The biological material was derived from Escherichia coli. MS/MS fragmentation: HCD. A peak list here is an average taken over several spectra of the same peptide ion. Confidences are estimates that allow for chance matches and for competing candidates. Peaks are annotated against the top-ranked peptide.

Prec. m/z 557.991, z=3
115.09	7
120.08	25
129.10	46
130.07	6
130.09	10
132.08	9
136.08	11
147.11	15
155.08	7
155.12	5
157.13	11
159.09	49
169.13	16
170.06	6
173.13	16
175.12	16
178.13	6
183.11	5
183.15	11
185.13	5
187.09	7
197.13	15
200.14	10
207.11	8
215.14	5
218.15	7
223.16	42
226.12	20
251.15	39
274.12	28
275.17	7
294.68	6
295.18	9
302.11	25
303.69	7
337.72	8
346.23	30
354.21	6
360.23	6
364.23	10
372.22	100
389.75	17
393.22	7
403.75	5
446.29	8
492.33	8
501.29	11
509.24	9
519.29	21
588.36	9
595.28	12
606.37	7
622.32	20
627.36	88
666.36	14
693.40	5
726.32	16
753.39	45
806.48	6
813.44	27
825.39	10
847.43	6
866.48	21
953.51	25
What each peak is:
ion	m/z
y1	147.11
y2	218.15
y3	275.17
y4	372.22
y5	519.29
y6	666.36
y7	753.39
y8	866.48
y9	953.51
b2	251.15
b3	364.23
b4	492.33
b5	606.37
b5++	303.69
b6++	360.23
b7	806.48
b7++	403.75
y1-H2O	129.10
y1-NH3	130.09
y2-H2O	200.14
y4-H2O	354.21
b5-H2O	588.36
b5-H2O++	294.68
b5-NH3++	295.18
a2	223.16
internal PG	155.08
internal PGA	226.12
immonium F	120.08
Call: HILKNISLSFFPGAK - high
Formula: C80H126N20O19
Theoretical neutral mass: 1670.9508 Da
Intensity explained: 50%
Protein match: Energy-dependent translational throttle protein EttA (ettA, P0A9W3)
Protein positions: 20-34
Organism: Escherichia coli